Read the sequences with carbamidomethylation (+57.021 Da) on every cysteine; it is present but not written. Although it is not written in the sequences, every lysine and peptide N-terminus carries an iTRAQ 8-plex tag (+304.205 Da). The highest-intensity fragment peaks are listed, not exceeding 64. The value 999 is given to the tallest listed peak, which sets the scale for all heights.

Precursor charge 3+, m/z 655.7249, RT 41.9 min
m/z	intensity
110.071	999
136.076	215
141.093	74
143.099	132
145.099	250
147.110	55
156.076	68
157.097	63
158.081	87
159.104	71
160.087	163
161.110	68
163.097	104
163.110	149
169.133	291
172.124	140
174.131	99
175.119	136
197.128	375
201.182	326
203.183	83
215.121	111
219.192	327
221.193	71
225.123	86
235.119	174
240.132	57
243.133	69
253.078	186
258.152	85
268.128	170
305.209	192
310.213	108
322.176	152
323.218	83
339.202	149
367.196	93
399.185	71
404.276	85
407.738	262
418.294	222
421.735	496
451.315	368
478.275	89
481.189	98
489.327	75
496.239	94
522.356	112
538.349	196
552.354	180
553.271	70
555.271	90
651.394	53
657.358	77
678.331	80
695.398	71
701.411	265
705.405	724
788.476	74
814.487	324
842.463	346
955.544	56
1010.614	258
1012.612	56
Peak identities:
  451.315 y1
  538.349 y2
  701.411 y3
  814.487 y4
  1010.614 y6
  418.294 b1
  489.327 b2
  705.405 b4
  842.463 b5
  421.735 b5++
  955.544 b6
  478.275 b6++
  169.133 int PV-CO
  197.128 int PV
  310.213 int IPV
  110.071 imm(H)
  136.076 imm(Y)
  305.209 cleaved tag
Possible sequences: {"LATDHIPVLYSK": "very strong"}
Chemical formula: C77[13C]14H149N21[15N]2O24 | Calculated monoisotopic mass: 1964.1556 Da | Explained intensity: 51% | Bond coverage: 9 of 11 | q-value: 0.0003 | Protein: glutamine--fructose-6-phosphate transaminase (isomerizing) (C7M84_025573, A0A423TXW9) | Location: 173-184 | Neutral mass: 1964.153 Da

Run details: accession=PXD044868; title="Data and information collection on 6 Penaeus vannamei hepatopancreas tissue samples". Sample organism: Penaeus vannamei. Experimental condition: material: hepatopancreas; treatment: white spot syndrome virus infection; time: 12 h post infection. Enzyme used for proteolysis: trypsin. MS used: Q Exactive HF.